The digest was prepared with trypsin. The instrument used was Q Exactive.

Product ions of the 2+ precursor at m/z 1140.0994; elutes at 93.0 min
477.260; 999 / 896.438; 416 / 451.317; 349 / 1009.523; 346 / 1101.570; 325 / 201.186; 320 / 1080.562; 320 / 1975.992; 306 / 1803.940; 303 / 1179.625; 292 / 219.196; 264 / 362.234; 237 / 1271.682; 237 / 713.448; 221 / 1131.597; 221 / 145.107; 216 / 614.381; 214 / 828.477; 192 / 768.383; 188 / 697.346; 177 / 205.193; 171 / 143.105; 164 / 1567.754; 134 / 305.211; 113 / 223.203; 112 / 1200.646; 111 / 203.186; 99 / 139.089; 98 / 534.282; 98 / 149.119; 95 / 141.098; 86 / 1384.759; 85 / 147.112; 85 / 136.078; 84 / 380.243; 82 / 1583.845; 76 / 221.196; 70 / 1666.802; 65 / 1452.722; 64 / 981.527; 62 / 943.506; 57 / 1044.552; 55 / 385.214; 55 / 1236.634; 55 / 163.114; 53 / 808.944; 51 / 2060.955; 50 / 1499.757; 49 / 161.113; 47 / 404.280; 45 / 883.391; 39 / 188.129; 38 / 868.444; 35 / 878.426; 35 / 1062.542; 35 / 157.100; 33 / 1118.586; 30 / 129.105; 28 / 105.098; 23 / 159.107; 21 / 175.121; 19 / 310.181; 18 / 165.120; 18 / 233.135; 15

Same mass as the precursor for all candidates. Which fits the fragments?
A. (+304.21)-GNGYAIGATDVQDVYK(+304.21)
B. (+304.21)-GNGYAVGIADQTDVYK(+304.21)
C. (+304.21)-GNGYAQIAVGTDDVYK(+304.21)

Candidate C: (+304.21)-GNGYAQIAVGTDDVYK(+304.21). Matching the b and y ions to the spectrum gives 8 for A, 7 for B and 13 for C.

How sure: probable
Peak labels:
- 451.317: y1
- 614.381: y2
- 713.448: y3
- 828.477: y4
- 943.506: y5
- 1044.552: y6
- 1101.570: y7
- 1200.646: y8
- 1271.682: y9
- 1384.759: y10
- 1583.845: y12
- 1803.940: y14
- 362.234: b1
- 878.426: b6-NH3
- 1062.542: b8-NH3
- 1131.597: prec-NH3++
- 136.078: Imm-Y
- 305.211: intact tag